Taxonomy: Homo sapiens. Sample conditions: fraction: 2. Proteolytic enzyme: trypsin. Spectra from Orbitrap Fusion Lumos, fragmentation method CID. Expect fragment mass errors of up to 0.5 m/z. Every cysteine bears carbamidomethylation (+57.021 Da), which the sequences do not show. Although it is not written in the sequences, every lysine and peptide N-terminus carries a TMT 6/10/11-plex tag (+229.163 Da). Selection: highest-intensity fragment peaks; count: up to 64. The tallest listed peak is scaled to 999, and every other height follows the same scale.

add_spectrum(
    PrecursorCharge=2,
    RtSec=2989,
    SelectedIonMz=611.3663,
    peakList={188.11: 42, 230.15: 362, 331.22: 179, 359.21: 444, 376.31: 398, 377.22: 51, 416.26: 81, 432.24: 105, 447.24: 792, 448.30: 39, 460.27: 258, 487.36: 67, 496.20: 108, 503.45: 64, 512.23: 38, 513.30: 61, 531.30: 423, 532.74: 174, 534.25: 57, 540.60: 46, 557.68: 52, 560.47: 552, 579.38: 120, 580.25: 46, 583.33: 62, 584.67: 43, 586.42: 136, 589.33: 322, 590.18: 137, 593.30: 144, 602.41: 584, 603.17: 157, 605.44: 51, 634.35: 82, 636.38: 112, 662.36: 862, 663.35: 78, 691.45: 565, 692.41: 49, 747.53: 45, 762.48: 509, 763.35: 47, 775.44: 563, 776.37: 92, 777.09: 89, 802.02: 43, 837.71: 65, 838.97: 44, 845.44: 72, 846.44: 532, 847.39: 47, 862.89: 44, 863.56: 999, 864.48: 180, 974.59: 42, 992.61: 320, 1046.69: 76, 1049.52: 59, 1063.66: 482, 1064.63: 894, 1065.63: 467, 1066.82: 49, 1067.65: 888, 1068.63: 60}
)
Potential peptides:
1. ETAMIAK: near certain
Mods: only the fixed ones
Precursor error: -2.0 ppm
Matched intensity: 59%
Species: Homo sapiens
Ions assigned:
- 331.22: a(1)
- 359.21: b(1)
- 376.31: y(1)
- 377.22: y(1) iso1
- 432.24: a(2)
- 447.24: y(2)
- 448.30: y(2) iso1
- 460.27: b(2)
- 503.45: a(3)
- 513.30: b(3)-H2O
- 531.30: b(3)
- 560.47: y(3)
- 602.41: prec-H2O 2+
- 634.35: a(4)
- 662.36: b(4)
- 663.35: b(4) iso1
- 691.45: y(4)
- 692.41: y(4) iso1
- 747.53: a(5)
- 762.48: y(5)
- 763.35: y(5) iso1
- 775.44: b(5)
- 776.37: b(5) iso1
- 845.44: y(6)-H2O
- 846.44: b(6)
- 847.39: b(6) iso1
- 863.56: y(6)
- 864.48: y(6) iso1